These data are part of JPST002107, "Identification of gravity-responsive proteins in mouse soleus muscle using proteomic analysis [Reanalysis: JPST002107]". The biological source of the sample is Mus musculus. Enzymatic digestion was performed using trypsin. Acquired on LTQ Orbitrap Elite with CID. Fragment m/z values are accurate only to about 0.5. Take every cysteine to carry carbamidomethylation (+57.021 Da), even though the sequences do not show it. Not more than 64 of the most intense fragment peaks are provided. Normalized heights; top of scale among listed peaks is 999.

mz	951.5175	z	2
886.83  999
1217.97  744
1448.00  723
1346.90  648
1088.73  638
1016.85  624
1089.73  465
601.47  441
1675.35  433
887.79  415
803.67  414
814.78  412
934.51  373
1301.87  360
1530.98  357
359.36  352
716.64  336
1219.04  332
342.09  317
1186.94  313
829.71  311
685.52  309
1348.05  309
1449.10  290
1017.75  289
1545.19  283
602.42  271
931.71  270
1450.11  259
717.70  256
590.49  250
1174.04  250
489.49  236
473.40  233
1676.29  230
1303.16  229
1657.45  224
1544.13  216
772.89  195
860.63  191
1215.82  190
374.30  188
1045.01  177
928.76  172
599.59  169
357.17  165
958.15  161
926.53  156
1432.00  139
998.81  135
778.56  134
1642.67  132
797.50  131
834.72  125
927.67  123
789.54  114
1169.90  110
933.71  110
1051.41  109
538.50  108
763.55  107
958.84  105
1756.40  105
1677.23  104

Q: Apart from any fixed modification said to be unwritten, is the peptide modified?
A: No, there is none to report.

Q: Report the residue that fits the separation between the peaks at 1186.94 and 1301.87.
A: The residue matching the gap of 114.93 is aspartate (D), residue mass 115.03.

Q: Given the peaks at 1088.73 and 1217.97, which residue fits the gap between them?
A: Taking the difference yields 129.24, in agreement with glutamate (E), residue mass 129.04.

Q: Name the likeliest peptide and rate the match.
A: VKNLTEEMAGLDEIIVK
Conf.: confident

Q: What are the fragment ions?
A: 359.36: y3 | 473.40: b8++ | 538.50: b5-H2O | 601.47: y5 | 685.52: b6 | 716.64: y6 | 797.50: b7-NH3 | 814.78: b7 | 829.71: y7 | 886.83: y8 | 887.79: y8 13C | 928.76: b8-NH3 | 998.81: b9-H2O | 1016.85: b9 | 1017.75: b9 13C | 1088.73: y10 | 1089.73: y10 13C | 1169.90: b11-NH3 | 1186.94: b11 | 1217.97: y11 | 1219.04: y11 13C | 1301.87: b12 | 1346.90: y12 | 1348.05: y12 13C | 1448.00: y13 | 1449.10: y13 13C | 1544.13: b14 or y14-NH3 | 1675.35: y15 | 1676.29: y15 13C